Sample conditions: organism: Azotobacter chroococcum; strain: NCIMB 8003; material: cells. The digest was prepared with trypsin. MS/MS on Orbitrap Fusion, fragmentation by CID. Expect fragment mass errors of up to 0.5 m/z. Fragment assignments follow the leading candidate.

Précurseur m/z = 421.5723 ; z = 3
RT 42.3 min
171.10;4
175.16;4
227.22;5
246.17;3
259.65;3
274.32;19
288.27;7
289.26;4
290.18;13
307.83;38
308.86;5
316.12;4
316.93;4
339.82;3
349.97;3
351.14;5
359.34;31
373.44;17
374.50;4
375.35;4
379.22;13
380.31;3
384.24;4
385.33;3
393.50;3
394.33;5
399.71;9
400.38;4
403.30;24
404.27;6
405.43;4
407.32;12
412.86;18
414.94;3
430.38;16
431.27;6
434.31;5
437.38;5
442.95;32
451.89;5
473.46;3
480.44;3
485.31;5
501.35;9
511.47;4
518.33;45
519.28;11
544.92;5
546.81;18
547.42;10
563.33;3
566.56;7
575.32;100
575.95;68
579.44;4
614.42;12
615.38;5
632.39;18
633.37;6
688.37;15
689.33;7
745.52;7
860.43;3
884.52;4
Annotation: 175.16: y1 +R | 290.18: y2 +D | 403.30: y3 +L | 518.33: y4 +D | 688.37: y6 +GL | 394.33: y7²⁺ +V | 884.52: y8 +P | 442.95: y8²⁺ | 511.47: y9²⁺ +H | 546.81: y10²⁺ +A | 171.10: b2 +LG | 379.22: b4 +AH | 288.27: b6²⁺ +PV | 632.39: b7 +G | 745.52: b8 +L | 373.44: b8²⁺ | 860.43: b9 +D | 544.92: b11²⁺ +LD | 501.35: y4-NH3 | 307.83: b7-H2O²⁺ | 575.32: b6 or y11²⁺ | 614.42: b7-H2O or y5-NH3 | 380.31: b4 M+1 | 404.27: y3 M+1 | 519.28: y4 M+1 | 633.37: b7 M+1 | 689.33: y6 M+1
Proposed sequence: LGAHPVGLDLDR
Conf.: 75%
Next best: LGAHPVGLDIDR [20%]
I/L variants: identical fragment masses.
Measured neutral mass: 1261.695 Da